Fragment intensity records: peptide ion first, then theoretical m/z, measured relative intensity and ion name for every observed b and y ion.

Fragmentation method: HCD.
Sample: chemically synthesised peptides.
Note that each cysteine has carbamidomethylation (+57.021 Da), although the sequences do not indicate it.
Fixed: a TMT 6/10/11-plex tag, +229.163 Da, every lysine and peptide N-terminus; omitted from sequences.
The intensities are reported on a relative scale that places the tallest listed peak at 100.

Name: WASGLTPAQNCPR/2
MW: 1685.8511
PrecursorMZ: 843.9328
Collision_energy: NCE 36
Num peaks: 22
175.119 22 y(1)
272.172 27 y(2)
416.250 100 b(1)
432.202 10 y(3)
487.287 51 b(2)
546.245 5 y(4)
574.319 31 b(3)
631.340 38 b(4)
674.304 11 y(5)
744.424 53 b(5)
842.394 72 y(7)
845.472 90 b(6)
943.441 29 y(8)
1013.562 14 b(8)
1056.526 12 y(9)
1113.547 33 y(10)
1141.620 11 b(9)
1200.579 60 y(11)
1255.663 6 b(10)
1271.616 68 y(12)
1415.694 4 b(11)
1512.747 6 b(12)

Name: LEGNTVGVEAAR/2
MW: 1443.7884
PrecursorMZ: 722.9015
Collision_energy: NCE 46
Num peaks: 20
175.119 100 y(1)
246.156 9 y(2)
317.193 36 y(3)
343.254 36 b(1)
446.236 6 y(4)
472.297 27 b(2)
529.318 17 b(3)
545.304 6 y(5)
602.326 12 y(6)
643.361 44 b(4)
701.394 10 y(7)
744.409 42 b(5)
802.442 4 y(8)
843.477 11 b(6)
900.499 35 b(7)
916.485 2 y(9)
973.506 12 y(10)
999.567 4 b(8)
1102.549 5 y(11)
1128.610 2 b(9)

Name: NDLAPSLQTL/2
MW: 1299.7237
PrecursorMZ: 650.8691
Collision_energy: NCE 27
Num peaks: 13
132.102 5 y(1)
233.150 29 y(2)
361.208 5 y(3)
459.240 5 b(2)
474.292 1 y(4)
572.324 13 b(3)
643.361 100 b(4)
658.377 15 y(6)
729.414 1 y(7)
740.414 1 b(5)
827.446 27 b(6)
940.530 38 b(7)
1068.589 25 b(8)

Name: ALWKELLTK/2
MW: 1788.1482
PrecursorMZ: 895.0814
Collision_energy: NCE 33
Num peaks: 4
376.276 100 y(1)
414.291 50 b(2)
477.323 50 y(2)
600.371 50 b(3)

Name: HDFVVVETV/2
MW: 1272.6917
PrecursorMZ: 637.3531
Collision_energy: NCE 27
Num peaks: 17
118.086 9 y(1)
219.134 55 y(2)
348.177 10 y(3)
364.700 36 b(4)^2+
367.229 2 b(1)
414.234 100 b(5)^2+
447.245 4 y(4)
463.768 49 b(6)^2+
482.256 4 b(2)
528.290 65 b(7)^2+
546.313 2 y(5)
578.814 21 b(8)^2+
629.324 9 b(3)
728.393 41 b(4)
827.461 70 b(5)
926.530 39 b(6)
1055.572 29 b(7)

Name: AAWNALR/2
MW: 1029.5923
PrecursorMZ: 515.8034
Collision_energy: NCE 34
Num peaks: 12
175.119 100 y(1)
288.203 5 y(2)
301.207 23 b(1)
359.240 5 y(3)
372.244 26 b(2)
473.283 6 y(4)
558.324 20 b(3)
659.362 10 y(5)
672.367 61 b(4)
730.399 29 y(6)
743.404 84 b(5)
856.488 29 b(6)